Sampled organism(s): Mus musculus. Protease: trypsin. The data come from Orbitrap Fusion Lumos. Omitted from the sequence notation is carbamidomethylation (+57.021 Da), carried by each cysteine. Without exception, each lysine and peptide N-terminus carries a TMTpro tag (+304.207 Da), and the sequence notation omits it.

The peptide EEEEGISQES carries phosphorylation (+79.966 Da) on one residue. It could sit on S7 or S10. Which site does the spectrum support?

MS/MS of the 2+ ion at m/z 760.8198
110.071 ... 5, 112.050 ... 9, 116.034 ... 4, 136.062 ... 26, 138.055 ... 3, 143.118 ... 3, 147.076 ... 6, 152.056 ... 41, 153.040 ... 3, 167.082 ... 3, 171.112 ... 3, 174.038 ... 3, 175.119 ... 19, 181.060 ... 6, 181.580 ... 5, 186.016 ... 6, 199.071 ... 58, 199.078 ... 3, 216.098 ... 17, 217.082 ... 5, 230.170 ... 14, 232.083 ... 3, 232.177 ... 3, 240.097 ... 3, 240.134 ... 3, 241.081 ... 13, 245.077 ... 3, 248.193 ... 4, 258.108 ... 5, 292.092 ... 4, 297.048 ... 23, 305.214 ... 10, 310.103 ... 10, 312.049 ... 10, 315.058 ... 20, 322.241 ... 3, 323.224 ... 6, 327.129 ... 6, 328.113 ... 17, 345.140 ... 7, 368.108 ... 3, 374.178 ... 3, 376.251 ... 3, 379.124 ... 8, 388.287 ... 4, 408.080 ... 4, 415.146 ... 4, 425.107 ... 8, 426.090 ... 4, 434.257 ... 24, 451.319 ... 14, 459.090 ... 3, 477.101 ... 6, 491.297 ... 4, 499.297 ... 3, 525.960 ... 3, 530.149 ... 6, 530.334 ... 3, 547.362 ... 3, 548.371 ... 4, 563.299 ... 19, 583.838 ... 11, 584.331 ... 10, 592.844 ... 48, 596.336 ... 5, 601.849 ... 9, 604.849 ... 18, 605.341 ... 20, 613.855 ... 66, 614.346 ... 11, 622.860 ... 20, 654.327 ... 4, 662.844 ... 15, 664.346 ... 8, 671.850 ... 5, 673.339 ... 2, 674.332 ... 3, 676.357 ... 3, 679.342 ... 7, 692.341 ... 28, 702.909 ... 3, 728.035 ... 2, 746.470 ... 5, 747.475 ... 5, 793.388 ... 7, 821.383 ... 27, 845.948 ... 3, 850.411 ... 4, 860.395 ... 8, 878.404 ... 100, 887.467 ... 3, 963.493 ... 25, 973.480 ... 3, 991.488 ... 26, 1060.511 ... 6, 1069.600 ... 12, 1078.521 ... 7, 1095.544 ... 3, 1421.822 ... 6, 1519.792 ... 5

EEEEGISQES[Phospho], with S10 as the site. A fit to y1 at 186.016, y2 at 315.058 and b7 at 1078.521 is obtained with S10 and not with S7.

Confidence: confident, 99%
Assigned peaks:
186.016	y1
217.082	y2-H3PO4
297.048	y2-H2O
305.214	whole tag
315.058	y2
345.140	y3-H3PO4
425.107	y3-H2O
426.090	y3-NH3
434.257	b1
530.149	y4
563.299	b2
664.346	a3
674.332	b3-H2O
692.341	b3
793.388	a4
821.383	b4
850.411	a5
860.395	b5-H2O
878.404	b5
963.493	a6
973.480	b6-H2O
991.488	b6
1060.511	b7-H2O
1078.521	b7